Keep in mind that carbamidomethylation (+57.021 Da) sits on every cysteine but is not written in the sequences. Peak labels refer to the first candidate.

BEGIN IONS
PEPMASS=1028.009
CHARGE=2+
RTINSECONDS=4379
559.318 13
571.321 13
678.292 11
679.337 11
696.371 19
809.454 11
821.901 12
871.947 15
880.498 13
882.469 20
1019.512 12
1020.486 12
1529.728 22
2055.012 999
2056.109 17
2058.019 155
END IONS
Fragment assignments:
- 2055.012: parent
- 696.371: y6
- 559.318: y5
- 880.498: y8
- 1019.512: parent-17^2
- 809.454: y7
Proposed peptide: CQIFHSDSSLALHDGLVR (weak, 60%); or another sequence or form (weak, 40%)
Neutral mass: 2054.003 Da

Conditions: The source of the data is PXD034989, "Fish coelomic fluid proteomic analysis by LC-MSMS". Proteolytic enzyme: trypsin. Instrument = timsTOF Pro.